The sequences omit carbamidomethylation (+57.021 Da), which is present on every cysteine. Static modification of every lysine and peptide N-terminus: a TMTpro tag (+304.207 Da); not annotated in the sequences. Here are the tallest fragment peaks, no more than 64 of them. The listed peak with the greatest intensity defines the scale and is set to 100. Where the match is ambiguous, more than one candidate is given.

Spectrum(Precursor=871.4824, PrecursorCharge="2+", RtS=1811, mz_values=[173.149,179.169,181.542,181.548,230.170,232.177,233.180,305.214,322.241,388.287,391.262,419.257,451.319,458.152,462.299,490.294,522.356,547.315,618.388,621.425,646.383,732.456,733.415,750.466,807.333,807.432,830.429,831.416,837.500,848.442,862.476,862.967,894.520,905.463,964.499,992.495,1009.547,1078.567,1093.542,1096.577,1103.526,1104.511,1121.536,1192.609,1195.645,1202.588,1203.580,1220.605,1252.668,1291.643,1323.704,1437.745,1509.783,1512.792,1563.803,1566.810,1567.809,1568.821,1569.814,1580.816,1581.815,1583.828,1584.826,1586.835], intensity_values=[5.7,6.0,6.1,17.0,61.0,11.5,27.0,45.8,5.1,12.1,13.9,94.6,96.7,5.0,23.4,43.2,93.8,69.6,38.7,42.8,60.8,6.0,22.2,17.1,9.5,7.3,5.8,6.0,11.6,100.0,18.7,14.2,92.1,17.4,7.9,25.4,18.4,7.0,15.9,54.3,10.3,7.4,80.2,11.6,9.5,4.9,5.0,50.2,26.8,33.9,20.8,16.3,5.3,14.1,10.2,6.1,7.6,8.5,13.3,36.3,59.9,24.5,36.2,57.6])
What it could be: {"NAGVSDGSEVAK": 0.99}
Modifications: only the fixed ones | Formula: C61[13C]14H126N16[15N]4O26 | Theoretical neutral mass: 1740.9503 Da | Mass error: -0.0 ppm | Share of listed intensity explained: 74% | Bonds covered: 11 of 11 | From protein: Adenosine 5'-monophosphoramidase HINT2 (Hint2, Q9D0S9) | Location: 31-42 | Precursor neutral mass: 1740.950 Da | Peptide ends: one end was not made by the enzyme
Assigned peaks: y1 (451.319), y2 (522.356), y3 (621.425), y4 (750.466), y5 (837.500), y6 (894.520), y7 (1009.547), y8 (1096.577), y9 (1195.645), y10 (1252.668), y11 (1323.704), b1 (419.257), b2 (490.294), b3 (547.315), b4 (646.383), b5 (733.415), b6 (848.442), b7 (905.463), b8 (992.495), b9 (1121.536), b10 (1220.605), b11 (1291.643), y4-H2O (732.456), y8-H2O (1078.567), b6-H2O (830.429), b6-NH3 (831.416), b9-H2O (1103.526), b9-NH3 (1104.511), b10-H2O (1202.588), b10-NH3 (1203.580), a1 (391.262), a2 (462.299), a4 (618.388), a8 (964.499), a9 (1093.542), a10 (1192.609), p-H2O^2+ (862.476), p-NH3^2+ (862.967), tag ion (305.214)

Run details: The sample was sourced from Mus musculus. Recorded for this sample: material: cerebellum; tmt mix: wild type and Fmr1 knockout. The digesting enzyme was trypsin. Peptides were fragmented with HCD and the spectra were recorded on Orbitrap Eclipse.